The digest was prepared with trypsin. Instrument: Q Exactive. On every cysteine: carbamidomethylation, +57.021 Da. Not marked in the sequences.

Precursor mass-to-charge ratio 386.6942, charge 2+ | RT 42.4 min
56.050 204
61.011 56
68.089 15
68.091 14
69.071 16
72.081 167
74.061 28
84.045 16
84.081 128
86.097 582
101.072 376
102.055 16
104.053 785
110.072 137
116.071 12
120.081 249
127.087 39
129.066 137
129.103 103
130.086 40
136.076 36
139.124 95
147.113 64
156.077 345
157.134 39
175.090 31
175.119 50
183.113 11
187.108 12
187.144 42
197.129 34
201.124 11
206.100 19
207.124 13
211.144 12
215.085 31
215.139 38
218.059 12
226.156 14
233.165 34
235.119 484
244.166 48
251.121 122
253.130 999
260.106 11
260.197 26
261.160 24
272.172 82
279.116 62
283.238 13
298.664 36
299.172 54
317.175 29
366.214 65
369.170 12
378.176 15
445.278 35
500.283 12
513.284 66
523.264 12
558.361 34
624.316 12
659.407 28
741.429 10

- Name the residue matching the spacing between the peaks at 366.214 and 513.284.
  Taking the difference yields 147.070, in agreement with phenylalanine (F), residue mass 147.068.

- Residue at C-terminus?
  Histidine, H.

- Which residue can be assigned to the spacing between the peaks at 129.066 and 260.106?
  For a gap of 131.040, the match is methionine (M), with residue mass 131.040.

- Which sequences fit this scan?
  GAMFIPH [good]

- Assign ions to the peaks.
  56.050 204 n/a
61.011 56 n/a
68.089 15 n/a
68.091 14 n/a
69.071 16 n/a
72.081 167 n/a
74.061 28 n/a
84.045 16 n/a
84.081 128 n/a
86.097 582 immonium L/I
101.072 376 a_2
102.055 16 n/a
104.053 785 immonium M
110.072 137 immonium H
116.071 12 n/a
120.081 249 immonium F
127.087 39 n/a
129.066 137 b_2
129.103 103 n/a
130.086 40 n/a
136.076 36 n/a
139.124 95 n/a
147.113 64 n/a
156.077 345 y_1
157.134 39 n/a
175.090 31 n/a
175.119 50 n/a
183.113 11 n/a
187.108 12 n/a
187.144 42 n/a
197.129 34 n/a
201.124 11 n/a
206.100 19 n/a
207.124 13 n/a
211.144 12 internal-IP
215.085 31 n/a
215.139 38 n/a
218.059 12 n/a
226.156 14 n/a
233.165 34 internal-FI-CO
235.119 484 y_2-H2O
244.166 48 n/a
251.121 122 internal-MF-CO
253.130 999 y_2
260.106 11 b_3
260.197 26 n/a
261.160 24 internal-FI
272.172 82 n/a
279.116 62 internal-MF
283.238 13 n/a
298.664 36 n/a
299.172 54 n/a
317.175 29 n/a
366.214 65 y_3
369.170 12 n/a
378.176 15 n/a
445.278 35 n/a
500.283 12 n/a
513.284 66 y_4
523.264 12 n/a
558.361 34 n/a
624.316 12 n/a
659.407 28 n/a
741.429 10 n/a